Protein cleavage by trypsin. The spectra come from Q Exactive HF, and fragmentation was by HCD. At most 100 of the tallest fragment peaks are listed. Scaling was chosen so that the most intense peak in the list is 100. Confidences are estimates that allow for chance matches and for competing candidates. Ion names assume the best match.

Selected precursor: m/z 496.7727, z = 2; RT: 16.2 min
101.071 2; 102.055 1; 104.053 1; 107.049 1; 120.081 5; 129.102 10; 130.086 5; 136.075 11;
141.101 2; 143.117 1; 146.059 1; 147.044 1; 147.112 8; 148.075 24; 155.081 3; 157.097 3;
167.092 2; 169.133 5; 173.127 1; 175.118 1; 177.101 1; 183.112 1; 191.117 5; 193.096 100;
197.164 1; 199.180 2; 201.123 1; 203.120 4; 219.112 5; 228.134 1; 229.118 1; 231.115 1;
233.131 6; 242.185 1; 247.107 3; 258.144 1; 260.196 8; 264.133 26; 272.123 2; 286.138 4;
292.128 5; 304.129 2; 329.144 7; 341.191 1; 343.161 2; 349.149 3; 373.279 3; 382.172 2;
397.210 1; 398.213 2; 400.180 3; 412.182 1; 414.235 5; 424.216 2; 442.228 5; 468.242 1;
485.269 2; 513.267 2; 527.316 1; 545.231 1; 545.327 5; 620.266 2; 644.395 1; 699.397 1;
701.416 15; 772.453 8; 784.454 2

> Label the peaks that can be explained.
- 193.096: a1
- 264.133: a2
- 701.416: y7
- 136.075: imm. Y
- 129.102: y1-H2O
- 147.112: y1
- 772.453: y8
- 260.196: y2
- 329.144: GVGD internal
- 130.086: y1-NH3
- 545.327: y5
- 292.128: b2
- 286.138: GDI internal
- 157.097: GV internal
- 349.149: b3
- 373.279: y3
- 620.266: b6
- 272.123: VGD internal
- 201.123: DI-CO internal
- 242.185: y2-H2O
- 527.316: y5-H2O
- 644.395: y6
- 228.134: AGV internal
- 229.118: DI internal

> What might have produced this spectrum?
[Carbamidomethyl]-YAGVGDIIK (85%)

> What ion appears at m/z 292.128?
m/z 292.128: b2, the first 2 residues (YA), charge 1+.

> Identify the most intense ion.
The peak at m/z 193.096 is assigned to a1, which represents the first residue (Y), charge 1+, minus CO.